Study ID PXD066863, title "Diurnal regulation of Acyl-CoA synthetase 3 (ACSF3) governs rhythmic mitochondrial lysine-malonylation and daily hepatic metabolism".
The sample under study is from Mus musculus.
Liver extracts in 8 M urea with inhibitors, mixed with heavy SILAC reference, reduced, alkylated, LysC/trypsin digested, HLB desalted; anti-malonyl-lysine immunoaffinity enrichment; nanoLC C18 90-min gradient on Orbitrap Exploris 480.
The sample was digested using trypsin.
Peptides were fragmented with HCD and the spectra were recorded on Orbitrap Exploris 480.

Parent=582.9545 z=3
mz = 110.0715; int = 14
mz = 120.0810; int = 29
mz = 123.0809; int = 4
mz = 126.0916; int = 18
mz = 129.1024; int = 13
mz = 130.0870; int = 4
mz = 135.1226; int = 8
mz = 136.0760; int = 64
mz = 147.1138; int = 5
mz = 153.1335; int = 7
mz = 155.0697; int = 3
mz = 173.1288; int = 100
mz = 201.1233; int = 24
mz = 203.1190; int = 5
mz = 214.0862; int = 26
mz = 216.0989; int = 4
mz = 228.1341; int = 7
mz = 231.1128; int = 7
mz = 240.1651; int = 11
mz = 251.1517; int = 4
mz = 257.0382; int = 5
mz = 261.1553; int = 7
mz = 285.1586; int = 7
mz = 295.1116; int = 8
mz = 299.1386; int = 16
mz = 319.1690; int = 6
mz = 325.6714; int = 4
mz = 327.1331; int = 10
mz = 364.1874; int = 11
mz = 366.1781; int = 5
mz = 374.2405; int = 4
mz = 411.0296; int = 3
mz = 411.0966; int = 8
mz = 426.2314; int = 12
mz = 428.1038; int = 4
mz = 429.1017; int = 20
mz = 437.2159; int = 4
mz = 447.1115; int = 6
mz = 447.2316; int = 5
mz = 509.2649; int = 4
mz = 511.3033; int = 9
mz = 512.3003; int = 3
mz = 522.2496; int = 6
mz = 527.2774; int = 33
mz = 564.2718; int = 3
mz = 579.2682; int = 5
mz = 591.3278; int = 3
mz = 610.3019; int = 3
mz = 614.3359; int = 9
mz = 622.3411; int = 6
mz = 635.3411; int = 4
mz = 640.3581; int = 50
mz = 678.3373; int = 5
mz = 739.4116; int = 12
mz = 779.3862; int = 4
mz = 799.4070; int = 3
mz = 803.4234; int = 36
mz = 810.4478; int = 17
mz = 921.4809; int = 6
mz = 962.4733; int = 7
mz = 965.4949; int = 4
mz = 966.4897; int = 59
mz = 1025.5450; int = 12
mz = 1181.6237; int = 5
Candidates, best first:
#1 FM(ox)GK(mal)GVSQAVEHINK (99%)
Modifications: oxidation on M2 and malonylation on K4; Monoisotopic mass: 1745.8407 Da; Bonds covered: 9 of 14; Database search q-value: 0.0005; Neutral mass: 1745.842 Da; Order taken from the database: F1-M2, G3-K4, G5-V6, S7-Q8, V10-E11
Fragment ions:
mz = 110.0715; int = 14; label = imm H
mz = 120.0810; int = 29; label = imm F
mz = 123.0809; int = 4; label = unassigned
mz = 126.0916; int = 18; label = unassigned
mz = 129.1024; int = 13; label = y1-H2O
mz = 130.0870; int = 4; label = y1-NH3
mz = 135.1226; int = 8; label = unassigned
mz = 136.0760; int = 64; label = unassigned
mz = 147.1138; int = 5; label = y1
mz = 153.1335; int = 7; label = unassigned
mz = 155.0697; int = 3; label = unassigned
mz = 173.1288; int = 100; label = unassigned
mz = 201.1233; int = 24; label = unassigned
mz = 203.1190; int = 5; label = unassigned
mz = 214.0862; int = 26; label = unassigned
mz = 216.0989; int = 4; label = unassigned
mz = 228.1341; int = 7; label = unassigned
mz = 231.1128; int = 7; label = b2-CH4SO
mz = 240.1651; int = 11; label = unassigned
mz = 251.1517; int = 4; label = unassigned
mz = 257.0382; int = 5; label = unassigned
mz = 261.1553; int = 7; label = y2
mz = 285.1586; int = 7; label = unassigned
mz = 295.1116; int = 8; label = b2
mz = 299.1386; int = 16; label = unassigned
mz = 319.1690; int = 6; label = unassigned
mz = 325.6714; int = 4; label = unassigned
mz = 327.1331; int = 10; label = unassigned
mz = 364.1874; int = 11; label = unassigned
mz = 366.1781; int = 5; label = unassigned
mz = 374.2405; int = 4; label = y3
mz = 411.0296; int = 3; label = unassigned
mz = 411.0966; int = 8; label = unassigned
mz = 426.2314; int = 12; label = unassigned
mz = 428.1038; int = 4; label = unassigned
mz = 429.1017; int = 20; label = unassigned
mz = 437.2159; int = 4; label = unassigned
mz = 447.1115; int = 6; label = unassigned
mz = 447.2316; int = 5; label = unassigned
mz = 509.2649; int = 4; label = unassigned
mz = 511.3033; int = 9; label = y4
mz = 512.3003; int = 3; label = unassigned
mz = 522.2496; int = 6; label = unassigned
mz = 527.2774; int = 33; label = unassigned
mz = 564.2718; int = 3; label = unassigned
mz = 579.2682; int = 5; label = unassigned
mz = 591.3278; int = 3; label = y11++
mz = 610.3019; int = 3; label = unassigned
mz = 614.3359; int = 9; label = unassigned
mz = 622.3411; int = 6; label = y5-H2O
mz = 635.3411; int = 4; label = unassigned
mz = 640.3581; int = 50; label = unassigned
mz = 678.3373; int = 5; label = unassigned
mz = 739.4116; int = 12; label = y6
mz = 779.3862; int = 4; label = unassigned
mz = 799.4070; int = 3; label = unassigned
mz = 803.4234; int = 36; label = unassigned
mz = 810.4478; int = 17; label = y7
mz = 921.4809; int = 6; label = y8-NH3
mz = 962.4733; int = 7; label = unassigned
mz = 965.4949; int = 4; label = unassigned
mz = 966.4897; int = 59; label = unassigned
mz = 1025.5450; int = 12; label = y9
mz = 1181.6237; int = 5; label = y11